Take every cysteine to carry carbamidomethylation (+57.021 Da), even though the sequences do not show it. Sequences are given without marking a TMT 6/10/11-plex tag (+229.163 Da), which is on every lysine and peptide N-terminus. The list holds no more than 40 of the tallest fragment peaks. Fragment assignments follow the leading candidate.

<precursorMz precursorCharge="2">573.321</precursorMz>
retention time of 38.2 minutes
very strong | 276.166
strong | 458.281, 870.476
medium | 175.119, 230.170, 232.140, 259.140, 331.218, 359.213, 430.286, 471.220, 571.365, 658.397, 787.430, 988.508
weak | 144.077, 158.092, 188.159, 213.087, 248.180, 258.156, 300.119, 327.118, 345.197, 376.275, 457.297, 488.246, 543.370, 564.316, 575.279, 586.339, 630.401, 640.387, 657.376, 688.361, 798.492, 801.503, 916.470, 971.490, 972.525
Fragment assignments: 175.119: y1+ +R; 276.166: y2+ +T; 488.246: y4+ +PD; 575.279: y5+ +S; 688.361: y6+ +I; 787.430: y7+ +V; 359.213: b1+ +E; 458.281: b2+ +V; 571.365: b3+ +I; 658.397: b4+ +S; 870.476: b6+ +PD; 158.092: y1-NH3+; 258.156: y2-H2O+; 259.140: y2-NH3+; 471.220: y4-NH3+; 640.387: b4-H2O+; 331.218: a1+; 430.286: a2+; 543.370: a3+; 630.401: a4+; 564.316: prec-H2O++; 213.087: internal PD; 300.119: internal SPD; 230.170: intact tag
Possible peptides: {"EVISPDTR": "near certain, 99%"}
Modifications: only the fixed ones; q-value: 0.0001; Observed mass: 1144.627 Da; Residues whose order the peaks leave open: P5-D6

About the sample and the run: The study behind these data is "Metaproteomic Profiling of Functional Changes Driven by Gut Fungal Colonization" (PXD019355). The sample originates from Mus musculus. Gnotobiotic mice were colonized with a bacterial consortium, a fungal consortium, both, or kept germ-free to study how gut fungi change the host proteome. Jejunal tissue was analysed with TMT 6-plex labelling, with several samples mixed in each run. Jejunal tissue lysed by bead-beating, trypsin digested, TMT 6-plex labelled, C18 nanoLC 120 min gradient, Orbitrap Fusion Lumos with MS2 and MS3 (SPS) acquisition. Digest: trypsin. Spectra were recorded on Orbitrap Fusion Lumos using HCD fragmentation.